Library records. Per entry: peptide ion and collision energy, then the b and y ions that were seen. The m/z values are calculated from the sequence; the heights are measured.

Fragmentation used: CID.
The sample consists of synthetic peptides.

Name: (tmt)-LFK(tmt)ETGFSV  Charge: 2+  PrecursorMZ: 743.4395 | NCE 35
- 641.38 (100) b7^2
- 684.90 (56) b8^2
- 488.82 (36) b4^2
- 567.85 (35) b6^2
- 539.34 (24) b5^2
- 1143.62 (22) y8
- 343.25 (11) b1
- 996.56 (9) y7
- 490.32 (7) b2
- 976.62 (6) b4
- 847.58 (4) b3
- 1134.69 (3) b6
- 1077.67 (2) b5
- 1281.76 (2) b7

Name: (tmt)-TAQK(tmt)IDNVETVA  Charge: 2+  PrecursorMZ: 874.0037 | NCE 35
- 779.95 (100) b10^2
- 729.42 (94) b9^2
- 558.34 (91) b6^2
- 829.48 (48) b11^2
- 664.90 (37) b8^2
- 615.37 (25) b7^2
- 1115.68 (11) b6
- 1000.66 (4) b5
- 887.57 (3) b4
- 1229.73 (3) b7
- 1328.79 (3) b8
- 331.22 (2) b1
- 530.31 (2) b3
- 1217.69 (2) y9
- 1416.79 (2) y11
- 1457.84 (2) b9
- 402.26 (1) b2
- 673.38 (1) y10^2

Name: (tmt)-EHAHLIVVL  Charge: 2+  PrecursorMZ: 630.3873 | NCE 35
- 515.31 (100) b7^2
- 564.84 (85) b8^2
- 465.77 (26) b6^2
- 409.23 (16) b5^2
- 352.69 (4) b4^2
- 817.45 (3) b5
- 930.54 (3) b6
- 451.28 (2) y8^2
- 567.31 (2) b3
- 704.37 (2) b4
- 556.41 (1) y5

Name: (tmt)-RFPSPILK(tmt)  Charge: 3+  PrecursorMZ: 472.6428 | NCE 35
- 376.28 (100) y1
- 630.39 (87) b3
- 489.36 (52) y2
- 464.28 (45) b6^2
- 359.22 (36) b4^2
- 699.50 (29) y4
- 407.74 (20) b5^2
- 520.83 (18) b7^2
- 350.25 (16) y4^2
- 315.70 (14) b3^2
- 386.27 (13) b1
- 602.44 (13) y3
- 515.83 (12) y7^2
- 442.29 (6) y6^2
- 193.64 (4) b1^2
- 393.77 (4) y5^2
- 883.58 (4) y6
- 267.17 (3) b2^2
- 301.73 (3) y3^2
- 533.34 (3) b2
- 717.42 (3) b4
- 786.53 (3) y5
- 927.56 (2) b6
- 1040.65 (2) b7
- 245.18 (1) y2^2
- 814.48 (1) b5

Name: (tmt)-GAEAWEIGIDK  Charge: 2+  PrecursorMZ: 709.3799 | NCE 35
- 873.43 (100) b6
- 1043.54 (51) b8
- 986.51 (50) b7
- 545.33 (42) y5
- 432.25 (33) y4
- 744.39 (30) b5
- 1156.62 (27) b9
- 558.31 (23) b4
- 262.14 (22) y2
- 1271.65 (22) b10
- 487.27 (18) b3
- 674.37 (13) y6
- 931.49 (10) y8
- 375.22 (7) y3
- 358.23 (6) b2
- 530.77 (3) y9^2
- 860.45 (3) y7
- 1060.53 (3) y9
- 287.19 (2) b1
- 1131.57 (2) y10
- 466.25 (1) y8^2

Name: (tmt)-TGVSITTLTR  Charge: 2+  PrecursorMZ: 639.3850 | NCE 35
- 947.55 (100) y9
- 791.46 (91) y7
- 1103.65 (61) b9
- 487.31 (58) b3
- 574.34 (55) b4
- 687.42 (52) b5
- 889.52 (48) b7
- 788.47 (42) b6
- 890.53 (36) y8
- 1002.60 (36) b8
- 331.22 (33) b1
- 388.24 (30) b2
- 591.35 (30) y5
- 704.43 (18) y6
- 389.25 (12) y3
- 276.17 (9) y2
- 490.30 (9) y4
- 474.28 (3) y9^2

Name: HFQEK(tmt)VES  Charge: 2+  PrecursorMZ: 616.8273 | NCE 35
- 564.31 (100) b7^2
- 499.78 (67) b6^2
- 948.52 (52) y6
- 450.25 (35) b5^2
- 285.13 (33) b2
- 820.46 (21) y5
- 691.42 (17) y4
- 542.24 (11) b4
- 1095.59 (11) y7
- 548.30 (6) y7^2
- 413.19 (3) b3

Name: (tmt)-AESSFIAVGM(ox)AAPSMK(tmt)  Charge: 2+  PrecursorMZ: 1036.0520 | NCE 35
- 935.50 (100) b7
- 691.40 (95) y4
- 864.47 (62) b6
- 751.38 (38) b5
- 1380.70 (33) b12
- 762.44 (24) y5
- 1207.64 (24) y10
- 833.48 (19) y6
- 604.31 (14) b4
- 1091.59 (14) b9
- 1136.60 (14) y9
- 1309.67 (14) b11
- 376.28 (10) y1
- 430.25 (10) b2
- 517.28 (10) b3
- 1320.72 (10) y11
- 507.32 (5) y2
- 980.51 (5) y7
- 1238.63 (5) b10